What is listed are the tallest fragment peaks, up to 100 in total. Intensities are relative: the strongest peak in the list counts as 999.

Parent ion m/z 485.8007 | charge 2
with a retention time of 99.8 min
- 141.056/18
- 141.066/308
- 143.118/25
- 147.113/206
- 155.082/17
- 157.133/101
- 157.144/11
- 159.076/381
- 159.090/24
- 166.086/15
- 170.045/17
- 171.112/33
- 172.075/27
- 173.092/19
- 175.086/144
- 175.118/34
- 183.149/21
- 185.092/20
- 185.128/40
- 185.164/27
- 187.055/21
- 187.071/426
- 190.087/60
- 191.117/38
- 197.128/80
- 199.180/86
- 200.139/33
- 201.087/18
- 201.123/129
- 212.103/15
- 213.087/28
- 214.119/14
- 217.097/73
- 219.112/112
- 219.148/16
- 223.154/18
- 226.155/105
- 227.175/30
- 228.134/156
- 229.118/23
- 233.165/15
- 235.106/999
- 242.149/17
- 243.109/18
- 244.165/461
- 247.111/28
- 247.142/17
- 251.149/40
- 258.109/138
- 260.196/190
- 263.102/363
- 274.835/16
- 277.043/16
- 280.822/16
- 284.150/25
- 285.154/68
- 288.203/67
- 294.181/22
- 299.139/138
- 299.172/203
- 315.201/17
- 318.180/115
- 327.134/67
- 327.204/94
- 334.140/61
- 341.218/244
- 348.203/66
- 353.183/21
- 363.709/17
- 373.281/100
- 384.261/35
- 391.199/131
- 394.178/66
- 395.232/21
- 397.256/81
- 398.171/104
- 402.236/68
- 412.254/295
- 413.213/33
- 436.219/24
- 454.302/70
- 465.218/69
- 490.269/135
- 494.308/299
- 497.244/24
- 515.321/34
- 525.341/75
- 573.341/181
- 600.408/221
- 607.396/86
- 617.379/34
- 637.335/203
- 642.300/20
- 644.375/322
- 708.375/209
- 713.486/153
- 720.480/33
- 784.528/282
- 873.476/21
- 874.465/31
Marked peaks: y1+ 147.113; y2+ 260.196; y3+ 373.281; y5+ 600.408; y6+ 713.486; y7+ 784.528; b2+ 187.071; b3+ 258.109; b4-H2O+ 353.183; a2+ 159.076; int. AIN 299.172; int. INL 341.218; int. AINL 412.254; int. INLI 454.302
Potential peptides:
* GEAINLILK (confidence 99%)
Modified residues: none; Elemental formula: C44H79N11O13; Precursor error: +1.0 ppm; Share of listed intensity explained: 29%

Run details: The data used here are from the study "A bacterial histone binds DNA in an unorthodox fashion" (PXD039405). Experimental condition: organism: Bdellovibrio bacteriovorus; material: cells; extract: whole cell extract; method: Q Exactive, HCD, 120 min gradient. Cleaved with trypsin. Dissociation method: HCD.